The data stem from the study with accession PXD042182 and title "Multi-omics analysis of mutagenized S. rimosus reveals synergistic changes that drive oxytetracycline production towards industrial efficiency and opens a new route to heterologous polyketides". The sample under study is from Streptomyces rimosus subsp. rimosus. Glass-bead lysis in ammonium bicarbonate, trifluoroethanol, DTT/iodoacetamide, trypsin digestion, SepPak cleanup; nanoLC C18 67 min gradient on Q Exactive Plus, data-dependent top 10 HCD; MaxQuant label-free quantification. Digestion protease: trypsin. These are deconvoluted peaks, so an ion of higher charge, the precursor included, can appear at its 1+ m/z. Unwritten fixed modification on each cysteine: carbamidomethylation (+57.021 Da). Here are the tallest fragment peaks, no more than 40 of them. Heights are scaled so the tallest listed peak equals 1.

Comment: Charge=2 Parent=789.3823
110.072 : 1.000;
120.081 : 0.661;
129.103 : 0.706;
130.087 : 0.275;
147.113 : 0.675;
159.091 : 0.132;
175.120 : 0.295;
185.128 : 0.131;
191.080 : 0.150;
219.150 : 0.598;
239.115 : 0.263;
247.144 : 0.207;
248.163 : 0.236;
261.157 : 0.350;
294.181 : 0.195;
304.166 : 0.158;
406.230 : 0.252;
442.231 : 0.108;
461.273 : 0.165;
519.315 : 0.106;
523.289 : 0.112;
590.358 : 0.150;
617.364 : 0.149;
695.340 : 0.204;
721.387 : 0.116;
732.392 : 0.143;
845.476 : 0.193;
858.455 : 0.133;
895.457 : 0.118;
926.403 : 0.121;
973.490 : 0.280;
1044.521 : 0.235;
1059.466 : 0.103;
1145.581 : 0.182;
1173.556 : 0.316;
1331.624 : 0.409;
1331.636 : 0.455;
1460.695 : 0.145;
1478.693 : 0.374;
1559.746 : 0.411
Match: VFGTEADHMAISATK - 99%
PTMs: none; Precursor error: -3.5 ppm; Explained intensity: 66%; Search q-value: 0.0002; Precursor neutral mass: 1576.750 Da
Assignments: y1 +K = 147.113; y2 +T = 248.163; y4 +SA = 406.230; y5 +I = 519.315; y6 +A = 590.358; y7 +M = 721.387; y8 +H = 858.455; y9 +D = 973.490; y10 +A = 1044.521; y11 +E = 1173.556; y13 +GT = 1331.624; y14 +F = 1478.693; b2 +VF = 247.144; b3 +G = 304.166; b10 = 1059.466; y1-H2O = 129.103; y1-NH3 = 130.087; y14-H2O = 1460.695; a2 = 219.150; int. AI = 185.128; imm(H) = 110.072; imm(F) = 120.081